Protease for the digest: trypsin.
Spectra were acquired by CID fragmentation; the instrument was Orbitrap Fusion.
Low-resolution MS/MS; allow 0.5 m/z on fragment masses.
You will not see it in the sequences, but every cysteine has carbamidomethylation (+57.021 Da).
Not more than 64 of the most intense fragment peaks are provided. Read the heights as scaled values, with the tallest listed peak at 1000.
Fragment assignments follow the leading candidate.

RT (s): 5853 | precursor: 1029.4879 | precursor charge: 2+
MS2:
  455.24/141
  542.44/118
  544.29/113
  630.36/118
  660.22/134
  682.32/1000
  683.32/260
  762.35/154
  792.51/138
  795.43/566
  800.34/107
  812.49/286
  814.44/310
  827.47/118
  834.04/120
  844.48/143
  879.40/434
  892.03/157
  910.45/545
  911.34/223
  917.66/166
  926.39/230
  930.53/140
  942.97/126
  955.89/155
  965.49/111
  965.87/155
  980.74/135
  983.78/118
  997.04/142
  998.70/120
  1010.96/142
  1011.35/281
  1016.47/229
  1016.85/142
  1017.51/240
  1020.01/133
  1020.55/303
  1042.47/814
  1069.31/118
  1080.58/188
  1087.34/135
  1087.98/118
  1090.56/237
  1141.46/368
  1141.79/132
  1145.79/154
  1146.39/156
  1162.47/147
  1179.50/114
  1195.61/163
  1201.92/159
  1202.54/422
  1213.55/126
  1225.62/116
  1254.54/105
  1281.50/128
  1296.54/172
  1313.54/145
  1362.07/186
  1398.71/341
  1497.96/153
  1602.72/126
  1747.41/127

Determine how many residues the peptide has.
Peptide length = 19 residues.

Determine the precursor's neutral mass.
The expression (m/z − 1.00728) × 2 evaluates to 2056.961 Da.

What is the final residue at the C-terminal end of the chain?
The residue is arginine (R).

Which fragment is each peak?
ion	m/z
y7	792.51
y8 +S	879.40
y9 +Y	1042.47
y10 +V	1141.46
y11 +L	1254.54
y13 +SG	1398.71
y14 +V	1497.96
y17²⁺ +VDA	892.03
y18²⁺ +F	965.49
b6	660.22
b9 +SGL	917.66
b10 +V	1016.47
b11 +Y	1179.50
b5-NH3	544.29
b10-H2O	998.70
b11-NH3	1162.47
precursor-H2O²⁺	1020.55

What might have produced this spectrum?
QFVDAVSGLVYSSTDNEAR
How sure: 99%

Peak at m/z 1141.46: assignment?
The peak at m/z 1141.46 belongs to y10, i.e. the last 10 residues (VYSSTDNEAR), charge 1+.

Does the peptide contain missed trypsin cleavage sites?
Missed cleavages: none.

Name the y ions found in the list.
y7, y8, y9, y10, y11, y13, y14, y17 and y18.